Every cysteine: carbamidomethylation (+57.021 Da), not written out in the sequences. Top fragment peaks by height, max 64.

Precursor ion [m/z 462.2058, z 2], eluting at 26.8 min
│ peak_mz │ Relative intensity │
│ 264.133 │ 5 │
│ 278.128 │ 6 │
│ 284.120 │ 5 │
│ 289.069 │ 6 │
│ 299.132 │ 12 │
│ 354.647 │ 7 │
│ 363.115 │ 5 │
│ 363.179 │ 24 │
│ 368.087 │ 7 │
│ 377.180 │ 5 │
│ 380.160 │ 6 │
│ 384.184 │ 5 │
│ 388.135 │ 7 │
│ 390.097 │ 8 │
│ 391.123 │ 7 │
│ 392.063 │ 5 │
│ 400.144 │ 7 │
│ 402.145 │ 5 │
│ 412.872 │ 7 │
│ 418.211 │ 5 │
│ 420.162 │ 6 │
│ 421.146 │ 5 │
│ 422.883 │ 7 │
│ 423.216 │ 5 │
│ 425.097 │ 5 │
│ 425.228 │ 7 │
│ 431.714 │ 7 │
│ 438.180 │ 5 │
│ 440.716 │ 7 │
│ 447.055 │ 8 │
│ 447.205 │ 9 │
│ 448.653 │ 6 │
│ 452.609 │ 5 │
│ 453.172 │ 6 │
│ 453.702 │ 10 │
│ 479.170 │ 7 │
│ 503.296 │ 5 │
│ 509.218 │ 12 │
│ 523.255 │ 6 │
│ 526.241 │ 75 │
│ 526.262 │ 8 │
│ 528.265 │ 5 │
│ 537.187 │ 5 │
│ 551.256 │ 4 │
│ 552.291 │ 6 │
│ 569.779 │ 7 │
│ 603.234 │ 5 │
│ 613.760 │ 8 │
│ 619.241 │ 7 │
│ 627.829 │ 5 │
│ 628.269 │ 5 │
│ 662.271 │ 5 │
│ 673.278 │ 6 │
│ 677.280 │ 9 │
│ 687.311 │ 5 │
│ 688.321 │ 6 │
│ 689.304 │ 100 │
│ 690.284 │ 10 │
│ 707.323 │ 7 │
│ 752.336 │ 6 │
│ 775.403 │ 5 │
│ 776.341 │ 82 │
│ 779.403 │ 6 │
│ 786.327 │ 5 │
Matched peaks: {"y3": 363.179, "y4": 526.241, "y5": 689.304, "y6": 776.341, "y4-NH3": 509.218, "b3-H2O": 380.160, "precursor-NH3(2+)": 453.702}
Candidate: FSYYGMR
Confidence in the match: 0.99
Chemical formula: C43H58N10O11S
Precursor error: -4.0 ppm
Explained intensity: 47%
Bonds covered: 4 of 6
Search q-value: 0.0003
Protein match: Di-/tripeptide transporter (CCNA_03524, A0A0H3CBT4)
Organism: Caulobacter vibrioides

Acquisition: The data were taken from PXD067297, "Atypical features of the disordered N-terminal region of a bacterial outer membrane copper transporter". Species: Caulobacter vibrioides NA1000. Sample conditions: strain: NA1000; medium: PYE. Enzyme used for proteolysis: trypsin. What were the spectra measured on? timsTOF Pro.